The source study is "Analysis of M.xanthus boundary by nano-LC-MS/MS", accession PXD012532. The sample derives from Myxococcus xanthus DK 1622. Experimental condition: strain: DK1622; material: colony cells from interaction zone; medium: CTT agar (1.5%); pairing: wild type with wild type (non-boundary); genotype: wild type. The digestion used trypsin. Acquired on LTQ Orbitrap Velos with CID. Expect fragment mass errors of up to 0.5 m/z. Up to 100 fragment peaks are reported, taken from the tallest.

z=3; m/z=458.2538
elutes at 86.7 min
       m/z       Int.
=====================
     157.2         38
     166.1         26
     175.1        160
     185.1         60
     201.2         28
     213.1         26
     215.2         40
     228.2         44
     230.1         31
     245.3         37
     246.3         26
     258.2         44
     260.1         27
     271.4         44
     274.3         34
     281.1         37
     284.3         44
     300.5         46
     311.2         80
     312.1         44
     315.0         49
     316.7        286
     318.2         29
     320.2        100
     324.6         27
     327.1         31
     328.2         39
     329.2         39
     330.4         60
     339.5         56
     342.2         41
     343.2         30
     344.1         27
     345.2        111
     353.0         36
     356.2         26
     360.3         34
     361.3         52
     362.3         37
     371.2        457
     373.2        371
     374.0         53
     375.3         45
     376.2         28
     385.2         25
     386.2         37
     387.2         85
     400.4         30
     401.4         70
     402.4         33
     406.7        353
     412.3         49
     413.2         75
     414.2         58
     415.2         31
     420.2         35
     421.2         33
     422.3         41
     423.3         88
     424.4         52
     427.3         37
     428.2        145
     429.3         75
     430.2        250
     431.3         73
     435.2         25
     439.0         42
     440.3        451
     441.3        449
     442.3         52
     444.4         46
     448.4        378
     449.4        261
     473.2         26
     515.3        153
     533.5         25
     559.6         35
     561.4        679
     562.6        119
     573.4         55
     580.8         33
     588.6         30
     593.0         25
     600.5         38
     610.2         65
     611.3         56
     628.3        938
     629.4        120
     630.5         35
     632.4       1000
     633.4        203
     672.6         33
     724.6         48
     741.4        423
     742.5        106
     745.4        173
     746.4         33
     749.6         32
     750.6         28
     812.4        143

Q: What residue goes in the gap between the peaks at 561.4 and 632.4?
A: Delta = 71.0; match: alanine (A) (residue mass 71.0).

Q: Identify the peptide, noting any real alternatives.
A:
1. VDGQDLLALKPGF, 99%

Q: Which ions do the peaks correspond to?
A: 166.1 -> y1 +F; 320.2 -> y3 +PG; 448.4 -> y4 +K; 561.4 -> y5 +L; 632.4 -> y6 +A; 316.7 -> y6(2+); 745.4 -> y7 +L; 373.2 -> y7(2+); 215.2 -> b2 +VD; 515.3 -> b5 +GQD; 628.3 -> b6 +L; 741.4 -> b7 +L; 371.2 -> b7(2+); 812.4 -> b8 +A; 406.7 -> b8(2+); 430.2 -> y8(2+) or y4-H2O; 562.6 -> y5 isotope; 629.4 -> b6 isotope; 633.4 -> y6 isotope; 742.5 -> b7 isotope; 746.4 -> y7 isotope

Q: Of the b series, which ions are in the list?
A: b2, b5, b6, b7 and b8.

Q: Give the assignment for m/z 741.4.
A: m/z 741.4 is labelled b7, which refers to the first 7 residues (VDGQDLL), charge 1+.

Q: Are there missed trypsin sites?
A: Zero missed sites.